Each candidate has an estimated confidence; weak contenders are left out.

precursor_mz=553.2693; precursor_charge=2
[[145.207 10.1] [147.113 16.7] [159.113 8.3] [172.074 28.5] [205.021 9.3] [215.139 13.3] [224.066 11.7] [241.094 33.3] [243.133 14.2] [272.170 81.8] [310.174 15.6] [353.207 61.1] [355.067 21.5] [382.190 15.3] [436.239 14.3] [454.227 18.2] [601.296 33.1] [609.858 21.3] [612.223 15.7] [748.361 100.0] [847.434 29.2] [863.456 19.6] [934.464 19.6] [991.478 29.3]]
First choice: NGSVFFSGYK (99%)
Modifications: none | Monoisotopic mass: 1104.5240 Da | Error: +0.0 ppm | Share of listed intensity explained: 50% | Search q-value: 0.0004 | Measured neutral mass: 1104.524 Da | Order not fixed by the main ion series: S7-G8
Assigned peaks:
[[145.207 10.1][unknown] [147.113 16.7][y1] [159.113 8.3][unknown] [172.074 28.5][b2] [205.021 9.3][unknown] [215.139 13.3][unknown] [224.066 11.7][unknown] [241.094 33.3][b3-18] [243.133 14.2][unknown] [272.170 81.8][unknown] [310.174 15.6][y2] [353.207 61.1][unknown] [355.067 21.5][unknown] [382.190 15.3][unknown] [436.239 14.3][unknown] [454.227 18.2][y4] [601.296 33.1][y5] [609.858 21.3][unknown] [612.223 15.7][unknown] [748.361 100.0][y6] [847.434 29.2][y7] [863.456 19.6][unknown] [934.464 19.6][y8] [991.478 29.3][y9]]

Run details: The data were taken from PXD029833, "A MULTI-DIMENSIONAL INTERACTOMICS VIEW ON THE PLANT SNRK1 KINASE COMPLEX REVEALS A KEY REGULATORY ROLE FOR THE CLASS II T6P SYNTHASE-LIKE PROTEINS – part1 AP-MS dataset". The biological material was derived from Arabidopsis thaliana. Digest: trypsin.